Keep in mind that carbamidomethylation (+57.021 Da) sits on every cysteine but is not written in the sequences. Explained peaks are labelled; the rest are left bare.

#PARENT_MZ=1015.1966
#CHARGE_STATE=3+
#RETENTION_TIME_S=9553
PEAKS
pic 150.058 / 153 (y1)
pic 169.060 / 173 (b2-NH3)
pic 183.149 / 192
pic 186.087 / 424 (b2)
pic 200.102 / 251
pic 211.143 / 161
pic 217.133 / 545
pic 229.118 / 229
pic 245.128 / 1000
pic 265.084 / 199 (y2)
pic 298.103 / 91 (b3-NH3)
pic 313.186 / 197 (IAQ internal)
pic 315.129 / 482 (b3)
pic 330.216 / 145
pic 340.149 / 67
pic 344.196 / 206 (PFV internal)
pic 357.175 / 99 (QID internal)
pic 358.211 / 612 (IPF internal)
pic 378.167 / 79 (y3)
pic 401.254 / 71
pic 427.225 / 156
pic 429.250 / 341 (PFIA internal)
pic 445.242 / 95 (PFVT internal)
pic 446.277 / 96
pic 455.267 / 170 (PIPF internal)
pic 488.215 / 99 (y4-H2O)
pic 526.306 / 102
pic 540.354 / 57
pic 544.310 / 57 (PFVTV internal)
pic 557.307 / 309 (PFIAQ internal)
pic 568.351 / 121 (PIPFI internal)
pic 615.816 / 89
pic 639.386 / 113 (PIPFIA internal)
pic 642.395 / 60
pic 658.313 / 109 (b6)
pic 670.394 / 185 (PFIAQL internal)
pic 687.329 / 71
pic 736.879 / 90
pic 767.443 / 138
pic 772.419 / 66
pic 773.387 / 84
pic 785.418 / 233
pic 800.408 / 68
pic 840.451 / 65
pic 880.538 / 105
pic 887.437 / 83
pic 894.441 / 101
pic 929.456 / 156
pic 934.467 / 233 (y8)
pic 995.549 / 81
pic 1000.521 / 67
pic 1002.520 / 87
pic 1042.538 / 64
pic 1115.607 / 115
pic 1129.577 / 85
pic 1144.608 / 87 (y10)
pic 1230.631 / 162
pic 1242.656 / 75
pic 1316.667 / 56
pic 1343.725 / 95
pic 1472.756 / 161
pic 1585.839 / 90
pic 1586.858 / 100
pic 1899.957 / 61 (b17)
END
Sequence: NAEPFVTVSDKQIDIEIPIPFIAQLDM
Match probability: 90%
Other contenders: nothing close
Modifications: none | Chemical formula: C139H219N31O43S | Calculated monoisotopic mass: 3042.5624 Da | Bond coverage: 8 of 26 | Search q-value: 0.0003 | Protein match: Apolipoprotein B-100 (LOC106571178, A0A1S3M854) | Position in protein: 3287-3313 | Stretches of unproven order: N1-A2, P4-V6, T7-I17, P18-I19, P20-Q24

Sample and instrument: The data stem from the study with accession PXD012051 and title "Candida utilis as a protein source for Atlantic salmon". The origin of the sample is Salmo salar. Proteins were cut into peptides with trypsin. Data were collected on Q Exactive.